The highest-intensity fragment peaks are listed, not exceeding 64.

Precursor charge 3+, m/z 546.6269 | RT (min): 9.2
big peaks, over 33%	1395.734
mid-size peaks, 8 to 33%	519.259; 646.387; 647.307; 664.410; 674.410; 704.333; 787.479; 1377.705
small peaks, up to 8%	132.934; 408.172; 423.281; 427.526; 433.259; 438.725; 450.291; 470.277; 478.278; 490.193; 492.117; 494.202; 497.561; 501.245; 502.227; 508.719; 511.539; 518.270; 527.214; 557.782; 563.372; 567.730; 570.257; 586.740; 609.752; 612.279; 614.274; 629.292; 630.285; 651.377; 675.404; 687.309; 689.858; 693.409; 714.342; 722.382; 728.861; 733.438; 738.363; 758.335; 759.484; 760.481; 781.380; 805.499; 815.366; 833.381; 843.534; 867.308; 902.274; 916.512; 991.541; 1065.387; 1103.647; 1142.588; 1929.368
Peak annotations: 519.259 = y(4); 647.307 = y(5); 704.333 = y(6); 833.381 = y(7); 1142.588 = y(10); 1395.734 = y(12); 805.499 = b(7); 991.541 = b(9); 501.245 = y(4)-H2O; 502.227 = y(4)-NH3; 629.292 = y(5)-H2O; 630.285 = y(5)-NH3; 687.309 = y(6)-NH3; 815.366 = y(7)-H2O; 1377.705 = y(12)-H2O; 689.858 = y(12)-NH3^2; 478.278 = b(4)-H2O; 674.410 = b(6)-H2O; 787.479 = b(7)-H2O; 916.512 = b(8)-H2O; 563.372 = PRPVL internal
Ranked matches:
1) ELPRPVLEGQQSER: 0.90
Chemical formula: C69H116N22O24; Precursor error: +3.4 ppm; Matched intensity: 63%; Neutral mass: 1636.859 Da

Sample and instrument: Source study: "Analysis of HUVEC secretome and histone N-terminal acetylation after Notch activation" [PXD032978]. Sample organism: Homo sapiens. Experimental condition: strain: HUVEC; method: timsTOF Pro DDA-PASEF positive mode, C18 nanoLC. The protein sample was treated with trypsin for digestion.